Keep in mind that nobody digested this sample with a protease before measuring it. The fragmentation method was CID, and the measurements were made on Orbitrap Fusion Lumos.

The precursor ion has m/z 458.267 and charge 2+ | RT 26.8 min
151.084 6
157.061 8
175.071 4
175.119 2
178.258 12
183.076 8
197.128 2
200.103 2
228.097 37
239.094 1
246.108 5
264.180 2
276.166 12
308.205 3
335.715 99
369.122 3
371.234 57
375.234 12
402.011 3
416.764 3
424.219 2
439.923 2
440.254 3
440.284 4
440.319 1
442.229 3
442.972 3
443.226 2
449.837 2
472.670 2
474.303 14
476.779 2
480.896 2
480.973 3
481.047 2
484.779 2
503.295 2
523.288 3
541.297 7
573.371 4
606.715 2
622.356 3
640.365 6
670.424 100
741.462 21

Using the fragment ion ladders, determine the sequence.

With m/z 458.267 and charge 2+, the precursor has a neutral mass of 914.519 Da.

Take water plus a proton (19.018) as the start and read the y series from the C-terminus:
y1 175.119: +156.101 = R
y2 276.166: +101.047 = T
y3 375.234: +99.068 = V
y4 474.303: +99.069 = V
y5 573.371: +99.068 = V
y6 670.424: +97.053 = P
y7 741.462: +71.038 = A
From the last y ion to the whole peptide (MH+): 174.06 = a gap (could be A + C, or S + S, in either order)

From a start of one proton (1.007), the b ions read from the N-terminal end:
b2 175.071: +174.064 = a gap (could be A + C, or S + S, in either order)
b3 246.108: +71.037 = A
b5 442.229: +196.121 = a gap (could be P + V, in either order)
b6 541.297: +99.068 = V
b7 640.365: +99.068 = V
End of the b ladder to MH+ - H2O: 257.15 = a gap (could be E + K, or R + T, in either order)

Result: {174.064}APVVVTR, incomplete where a mass is shown.

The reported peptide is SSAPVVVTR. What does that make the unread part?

174.064: SS, 174.064 by calculation
Peptide mass: 914.519 Da (calculated).

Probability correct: 99%
Identified fragments:
y1: 175.119
y2: 276.166
y3: 375.234
y4: 474.303
y5: 573.371
y6: 670.424
y6++: 335.715
y7: 741.462
y7++: 371.234
b2: 175.071
b3: 246.108
b5: 442.229
b6: 541.297
b7: 640.365
b2-H2O: 157.061
b3-H2O: 228.097
b5-H2O: 424.219
b6-H2O: 523.288
b7-H2O: 622.356
int PV: 197.128